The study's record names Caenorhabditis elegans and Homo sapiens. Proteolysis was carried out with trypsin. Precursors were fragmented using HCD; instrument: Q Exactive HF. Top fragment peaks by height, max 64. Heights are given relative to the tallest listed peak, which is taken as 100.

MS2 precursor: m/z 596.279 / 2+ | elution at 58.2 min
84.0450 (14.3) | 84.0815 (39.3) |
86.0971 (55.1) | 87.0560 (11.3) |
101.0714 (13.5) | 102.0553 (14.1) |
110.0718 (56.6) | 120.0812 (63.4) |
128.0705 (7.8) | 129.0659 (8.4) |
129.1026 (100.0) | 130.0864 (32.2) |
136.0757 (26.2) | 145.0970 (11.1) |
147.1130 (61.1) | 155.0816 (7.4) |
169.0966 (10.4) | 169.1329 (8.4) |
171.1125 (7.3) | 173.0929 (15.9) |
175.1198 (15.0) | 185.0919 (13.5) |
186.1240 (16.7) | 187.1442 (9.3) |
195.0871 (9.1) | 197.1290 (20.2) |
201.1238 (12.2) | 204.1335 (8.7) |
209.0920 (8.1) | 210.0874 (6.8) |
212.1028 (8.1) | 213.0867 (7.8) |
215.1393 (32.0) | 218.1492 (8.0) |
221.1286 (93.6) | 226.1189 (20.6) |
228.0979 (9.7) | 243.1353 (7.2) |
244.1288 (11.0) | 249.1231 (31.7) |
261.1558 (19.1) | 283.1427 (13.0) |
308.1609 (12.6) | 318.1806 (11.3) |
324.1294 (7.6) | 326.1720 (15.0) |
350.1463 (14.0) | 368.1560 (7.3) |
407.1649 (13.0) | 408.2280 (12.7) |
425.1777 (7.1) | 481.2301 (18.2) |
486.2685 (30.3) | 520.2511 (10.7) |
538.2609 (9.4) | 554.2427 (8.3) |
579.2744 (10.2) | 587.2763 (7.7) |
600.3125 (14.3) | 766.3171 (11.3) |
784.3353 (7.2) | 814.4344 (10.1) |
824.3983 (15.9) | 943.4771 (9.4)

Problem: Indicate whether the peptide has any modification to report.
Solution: No, there is none to report.

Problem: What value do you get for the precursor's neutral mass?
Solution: Using (m/z − 1.00728) × 2, the mass is 1190.543 Da.

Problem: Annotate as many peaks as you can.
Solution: {"129.1026": "y1-H2O", "120.0812": "immonium F", "147.1130": "y1", "110.0718": "immonium H", "86.0971": "immonium L/I", "84.0815": "immonium K-NH3", "130.0864": "y1-NH3", "261.1558": "y2", "481.2301": "y8^2", "824.3983": "y7", "84.0450": "immonium E-H2O", "102.0553": "a1", "350.1463": "b3-H2O", "407.1649": "b4-H2O", "408.2280": "y3", "87.0560": "immonium N", "766.3171": "b7-H2O", "244.1288": "y2-NH3", "520.2511": "b5-H2O", "538.2609": "b5", "213.0867": "b2-H2O", "587.2763": "p-H2O^2", "368.1560": "b3", "784.3353": "b7", "425.1777": "b4"}

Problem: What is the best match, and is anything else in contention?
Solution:
- ETHGLMDFNK, probability 0.99